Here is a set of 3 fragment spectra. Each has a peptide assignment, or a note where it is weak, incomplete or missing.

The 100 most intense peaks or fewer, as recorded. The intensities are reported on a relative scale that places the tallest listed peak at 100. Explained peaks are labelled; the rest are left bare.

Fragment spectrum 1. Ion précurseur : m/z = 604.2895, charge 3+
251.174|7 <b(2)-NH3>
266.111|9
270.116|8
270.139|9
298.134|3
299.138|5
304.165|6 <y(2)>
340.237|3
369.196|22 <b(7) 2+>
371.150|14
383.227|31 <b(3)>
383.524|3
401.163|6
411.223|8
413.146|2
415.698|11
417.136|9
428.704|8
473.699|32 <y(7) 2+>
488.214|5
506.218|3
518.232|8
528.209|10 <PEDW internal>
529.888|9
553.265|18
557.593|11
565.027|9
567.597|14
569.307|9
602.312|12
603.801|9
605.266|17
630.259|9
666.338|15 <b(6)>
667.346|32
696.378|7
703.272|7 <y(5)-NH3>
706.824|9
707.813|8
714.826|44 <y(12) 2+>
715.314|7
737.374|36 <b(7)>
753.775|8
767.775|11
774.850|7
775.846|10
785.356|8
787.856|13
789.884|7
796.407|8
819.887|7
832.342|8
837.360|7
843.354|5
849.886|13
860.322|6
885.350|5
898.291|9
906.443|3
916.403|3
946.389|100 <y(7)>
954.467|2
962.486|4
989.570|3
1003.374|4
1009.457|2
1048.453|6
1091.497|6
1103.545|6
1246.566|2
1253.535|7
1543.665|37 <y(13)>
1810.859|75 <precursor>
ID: [Delta:H(2)C(2)]-IKDPDAAKPEDWDER
Estimated probability: 35%
Next best: something else, probability 65%

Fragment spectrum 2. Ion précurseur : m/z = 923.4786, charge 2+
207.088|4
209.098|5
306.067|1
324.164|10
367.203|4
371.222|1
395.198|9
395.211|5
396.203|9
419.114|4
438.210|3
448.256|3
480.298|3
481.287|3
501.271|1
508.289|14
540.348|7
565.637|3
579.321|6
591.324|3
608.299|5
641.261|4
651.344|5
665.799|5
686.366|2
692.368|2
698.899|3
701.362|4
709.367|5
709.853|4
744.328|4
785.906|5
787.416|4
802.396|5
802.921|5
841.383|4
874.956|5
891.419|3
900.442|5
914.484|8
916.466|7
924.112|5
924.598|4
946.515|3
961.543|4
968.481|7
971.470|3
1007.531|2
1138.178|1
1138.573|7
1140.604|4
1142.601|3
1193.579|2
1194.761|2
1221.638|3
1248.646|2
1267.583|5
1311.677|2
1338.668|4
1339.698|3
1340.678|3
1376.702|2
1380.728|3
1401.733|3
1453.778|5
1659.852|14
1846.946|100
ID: no reliable match

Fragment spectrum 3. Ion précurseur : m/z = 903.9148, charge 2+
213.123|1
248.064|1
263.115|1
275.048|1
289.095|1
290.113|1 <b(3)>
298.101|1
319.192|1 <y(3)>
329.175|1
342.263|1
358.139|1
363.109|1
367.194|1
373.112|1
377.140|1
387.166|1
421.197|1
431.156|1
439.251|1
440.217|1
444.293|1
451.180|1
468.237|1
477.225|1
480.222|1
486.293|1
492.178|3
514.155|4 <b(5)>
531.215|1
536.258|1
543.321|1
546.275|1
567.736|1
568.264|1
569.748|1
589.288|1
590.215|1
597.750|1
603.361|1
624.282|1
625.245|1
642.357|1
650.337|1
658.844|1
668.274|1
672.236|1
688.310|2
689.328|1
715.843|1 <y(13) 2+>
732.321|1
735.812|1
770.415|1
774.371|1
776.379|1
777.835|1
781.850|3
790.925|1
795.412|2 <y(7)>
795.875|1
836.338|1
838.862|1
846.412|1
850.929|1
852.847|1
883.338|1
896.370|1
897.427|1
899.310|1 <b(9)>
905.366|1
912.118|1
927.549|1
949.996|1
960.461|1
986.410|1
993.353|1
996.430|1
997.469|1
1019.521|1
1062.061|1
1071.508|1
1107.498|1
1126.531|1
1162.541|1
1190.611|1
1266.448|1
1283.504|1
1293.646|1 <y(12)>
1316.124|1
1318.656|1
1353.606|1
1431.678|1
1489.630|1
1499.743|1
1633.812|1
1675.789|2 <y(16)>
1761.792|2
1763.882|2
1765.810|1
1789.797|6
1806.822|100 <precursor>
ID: MSASDPNSSIFLTDTAK with a sodium ion in place of a proton (+21.982 Da) (unlocalised)
Estimated probability: 40%
Next best: something else, probability 60%

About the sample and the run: The biological material was derived from Mus musculus. Digested with trypsin. MS used: timsTOF Pro. Processing: isotope clusters collapsed and converted to charge 1; other peaks left as measured.